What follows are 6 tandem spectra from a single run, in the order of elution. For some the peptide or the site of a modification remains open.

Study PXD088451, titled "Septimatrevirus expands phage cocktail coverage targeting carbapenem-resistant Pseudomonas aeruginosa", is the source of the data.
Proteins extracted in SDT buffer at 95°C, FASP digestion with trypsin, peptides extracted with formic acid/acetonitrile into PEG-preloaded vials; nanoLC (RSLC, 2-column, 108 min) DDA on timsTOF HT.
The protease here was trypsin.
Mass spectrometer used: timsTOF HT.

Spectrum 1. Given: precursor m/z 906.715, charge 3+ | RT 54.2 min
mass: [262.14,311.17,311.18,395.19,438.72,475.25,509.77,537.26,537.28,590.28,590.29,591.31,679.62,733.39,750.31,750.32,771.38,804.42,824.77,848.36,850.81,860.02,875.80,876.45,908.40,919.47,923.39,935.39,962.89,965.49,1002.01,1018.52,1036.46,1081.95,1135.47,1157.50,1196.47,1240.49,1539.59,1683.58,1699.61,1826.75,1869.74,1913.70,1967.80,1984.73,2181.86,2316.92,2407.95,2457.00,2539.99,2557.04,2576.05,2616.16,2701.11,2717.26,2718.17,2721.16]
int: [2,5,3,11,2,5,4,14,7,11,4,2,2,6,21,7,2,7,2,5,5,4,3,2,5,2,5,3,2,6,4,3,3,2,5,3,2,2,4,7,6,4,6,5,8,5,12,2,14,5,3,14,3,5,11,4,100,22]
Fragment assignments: 262.14 is y2, 311.17 is b4, 395.19 is int(PAPE), 475.25 is y4, 537.26 is b6, 590.28 is y5, 591.31 is int(PAPEPV), 733.39 is b8, 750.31 is y6, 804.42 is b9, 919.47 is b10, 1018.52 is b11, 1081.95 is y20-H2O(2+), 1135.47 is y10, 1539.59 is y14, 1699.61 is y15, 1913.70 is y17, 1967.80 is b20, 1984.73 is y18, 2557.04 is y24-H2O
Peptide candidates:
  AAPAPEPVADVC[Carbamidomethyl]SDSDNDGVC[Carbamidomethyl]DNVDK selected as M+1 | low
  AAPAPEPVADVC[Carbamidomethyl]SDSDN[Deamidated]DGVC[Carbamidomethyl]DNVDK | very low
A deamidated peptide is hard to tell from a heavier isotope of the unmodified one.

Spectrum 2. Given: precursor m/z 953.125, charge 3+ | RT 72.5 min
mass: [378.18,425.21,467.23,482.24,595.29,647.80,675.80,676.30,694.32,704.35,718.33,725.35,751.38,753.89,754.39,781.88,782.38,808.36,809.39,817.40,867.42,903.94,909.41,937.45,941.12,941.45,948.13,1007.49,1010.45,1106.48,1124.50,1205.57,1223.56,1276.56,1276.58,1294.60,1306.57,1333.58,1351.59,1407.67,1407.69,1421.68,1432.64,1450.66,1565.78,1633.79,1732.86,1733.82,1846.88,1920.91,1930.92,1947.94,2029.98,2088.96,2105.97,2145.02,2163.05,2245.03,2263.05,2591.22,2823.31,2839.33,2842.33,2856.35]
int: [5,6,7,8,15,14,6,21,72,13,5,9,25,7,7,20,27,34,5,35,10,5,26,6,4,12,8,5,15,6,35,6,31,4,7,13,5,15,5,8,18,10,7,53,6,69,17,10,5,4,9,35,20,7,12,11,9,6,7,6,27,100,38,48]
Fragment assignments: 378.18 is b3-H2O, 425.21 is y3, 467.23 is b4, 482.24 is y4, 595.29 is b5, 647.80 is y12(2+), 676.30 is y6-H2O, 694.32 is y6, 704.35 is y13(2+), 751.38 is b7, 753.89 is y14(2+), 754.39 is y14(2+) isotope, 808.36 is y7, 903.94 is y17(2+), 909.41 is y8, 937.45 is b9, 1010.45 is y9, 1106.48 is y10-H2O, 1124.50 is y10, 1205.57 is y11-H2O, 1223.56 is y11, 1276.58 is y12-H2O, 1294.60 is y12, 1333.58 is b13-H2O, 1351.59 is b13, 1407.69 is y13, 1432.64 is b14-H2O, 1450.66 is b14, 1920.91 is y18, 1930.92 is b19-H2O, 2088.96 is y20-H2O, 2245.03 is y22-H2O, 2263.05 is y22, 2591.22 is y25-H2O
Peptide candidates:
  FTFAQGVDANNN[Deamidated]AVIAVNTTNPDGSYR | low
  FTFAQGVDANN[Deamidated]NAVIAVNTTNPDGSYR | very low
  FTFAQGVDAN[Deamidated]NNAVIAVNTTNPDGSYR | very low
Same sequence; the site is what is uncertain.
Source protein: Tail fiber protein (A0A6M4B7C7)

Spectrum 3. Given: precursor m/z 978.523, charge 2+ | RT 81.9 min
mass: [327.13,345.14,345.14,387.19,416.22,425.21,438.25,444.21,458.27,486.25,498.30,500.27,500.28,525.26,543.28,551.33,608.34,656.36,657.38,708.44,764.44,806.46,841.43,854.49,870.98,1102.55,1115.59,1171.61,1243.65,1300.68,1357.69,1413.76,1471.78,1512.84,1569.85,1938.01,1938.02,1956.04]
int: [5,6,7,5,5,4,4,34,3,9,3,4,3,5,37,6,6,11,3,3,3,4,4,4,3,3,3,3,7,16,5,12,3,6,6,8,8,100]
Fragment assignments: 327.13 is b3-H2O, 345.14 is b3, 438.25 is y4, 444.21 is b4, 543.28 is b5, 551.33 is y5, 656.36 is b6, 806.46 is y16(2+), 841.43 is b9, 854.49 is y8, 870.98 is y17(2+), 1102.55 is b11, 1115.59 is y10, 1243.65 is y12, 1300.68 is y13, 1413.76 is y14, 1512.84 is y15, 1956.04 is p
Peptide candidates:
  [Carbamidomethyl]-ASEVVIGGANFFGVLGHPK | moderate

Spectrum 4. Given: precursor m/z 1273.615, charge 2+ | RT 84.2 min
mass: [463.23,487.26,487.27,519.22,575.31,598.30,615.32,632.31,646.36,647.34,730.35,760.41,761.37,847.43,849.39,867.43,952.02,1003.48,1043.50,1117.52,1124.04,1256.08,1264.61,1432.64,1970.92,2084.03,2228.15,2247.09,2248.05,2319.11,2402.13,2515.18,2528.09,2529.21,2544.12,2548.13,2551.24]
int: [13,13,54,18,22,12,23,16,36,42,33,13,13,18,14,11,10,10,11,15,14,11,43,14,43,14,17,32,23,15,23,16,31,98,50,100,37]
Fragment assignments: 487.27 is y4, 575.31 is b5, 598.30 is y5-NH3, 615.32 is y5, 646.36 is b6, 730.35 is y6, 760.41 is b7, 847.43 is b8, 1003.48 is y9, 1117.52 is y10, 1124.04 is y20(2+), 1264.61 is p-NH3(2+), 1970.92 is y18, 2084.03 is y19, 2247.09 is y20
Peptide candidates:
  NLAYIANSGPLWQNTTADQPGWK selected as M+1 | moderate
  NLAYIANSGPLWQ[Deamidated]NTTADQPGWK | very low
A deamidated peptide is hard to tell from a heavier isotope of the unmodified one.
Source protein: Tail fiber protein (A0A6M4B7C7)

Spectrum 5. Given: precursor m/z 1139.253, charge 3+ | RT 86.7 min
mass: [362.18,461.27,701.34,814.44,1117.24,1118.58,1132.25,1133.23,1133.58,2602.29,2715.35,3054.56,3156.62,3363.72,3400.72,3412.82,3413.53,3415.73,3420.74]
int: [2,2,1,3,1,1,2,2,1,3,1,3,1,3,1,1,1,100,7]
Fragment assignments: none made
Peptide candidates: unidentified

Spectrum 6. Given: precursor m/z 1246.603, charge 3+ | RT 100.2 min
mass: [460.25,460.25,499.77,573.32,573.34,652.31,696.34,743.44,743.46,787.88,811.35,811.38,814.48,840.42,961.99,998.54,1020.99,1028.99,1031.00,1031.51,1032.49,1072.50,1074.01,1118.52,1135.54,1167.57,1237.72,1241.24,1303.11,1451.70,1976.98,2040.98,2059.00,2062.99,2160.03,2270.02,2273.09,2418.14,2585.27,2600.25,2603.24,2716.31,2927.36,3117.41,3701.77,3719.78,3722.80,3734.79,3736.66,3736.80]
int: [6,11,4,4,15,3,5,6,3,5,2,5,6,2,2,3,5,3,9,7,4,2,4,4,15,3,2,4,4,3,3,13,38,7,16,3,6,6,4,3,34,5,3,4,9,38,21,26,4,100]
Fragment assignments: 460.25 is y4, 573.34 is y5, 696.34 is b6, 743.44 is y7, 787.88 is y14-H2O(2+), 811.35 is b7, 814.48 is y8, 1020.99 is y19-H2O(2+), 1118.52 is b10-NH3, 1135.54 is b10, 2040.98 is y19-H2O, 2059.00 is y19, 2160.03 is y20, 2418.14 is y22-NH3, 2585.27 is y24-H2O, 2603.24 is y24, 2716.31 is y25
Peptide candidates:
  TYGFLNDPNLPAFQTPPSQGW[Dioxidation]STADWAGIIGDIR | very low
  TYGFLNDPNLPAFQTPPSQGWSTADW[Dioxidation]AGIIGDIR | very low
Same sequence; the site is what is uncertain.